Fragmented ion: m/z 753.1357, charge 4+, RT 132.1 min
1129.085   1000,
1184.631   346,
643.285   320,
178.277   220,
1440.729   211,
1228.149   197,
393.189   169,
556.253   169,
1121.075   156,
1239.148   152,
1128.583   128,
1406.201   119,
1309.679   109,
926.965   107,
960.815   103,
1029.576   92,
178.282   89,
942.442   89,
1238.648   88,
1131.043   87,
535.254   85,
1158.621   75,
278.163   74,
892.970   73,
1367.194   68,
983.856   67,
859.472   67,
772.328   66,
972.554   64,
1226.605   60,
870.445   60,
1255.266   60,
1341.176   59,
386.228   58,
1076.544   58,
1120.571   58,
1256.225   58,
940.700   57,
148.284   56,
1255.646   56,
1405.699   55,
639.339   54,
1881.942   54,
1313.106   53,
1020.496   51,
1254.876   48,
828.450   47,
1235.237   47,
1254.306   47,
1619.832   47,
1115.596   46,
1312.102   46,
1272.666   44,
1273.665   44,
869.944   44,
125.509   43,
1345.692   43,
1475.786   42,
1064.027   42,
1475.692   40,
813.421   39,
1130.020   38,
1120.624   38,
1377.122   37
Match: IAEM(+15.99)GKPVLGENNRLEVIIEESYDFK (prob. 99%)
Chemical formula: C133H213N33O44S
Precursor error: -0.9 ppm
Intensity explained: 47%
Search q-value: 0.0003
Peaks accounted for:
- 278.163: z_2
- 393.189: z_3
- 556.253: z_4
- 643.285: z_5
- 772.328: z_6
- 1226.605: z_10
- 869.944: z_14^2
- 926.965: z_15^2
- 1076.544: z_18^2
- 1238.648: z_21^2
- 535.254: c_5
- 859.472: c_8
- 972.554: c_9
- 1029.576: c_10
- 1158.621: c_11
- 1272.666: c_12
- 828.450: c_15^2
- 892.970: c_16^2
- 1184.631: c_21^2
- 1228.149: c_22^2
- 1309.679: c_23^2
- 1367.194: c_24^2
- 1440.729: c_25^2
- 960.815: c_25^3
- 870.445: z_14^2 M+1
- 1239.148: z_21^2 M+1
- 1273.665: c_12 M+1

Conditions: The origin of the sample is Mus musculus. Sample details: material: hippocampal synaptosomes; treatment: DSSO cross-linking. Cleaved with trypsin. Instrument and fragmentation method: LTQ Orbitrap, ETD.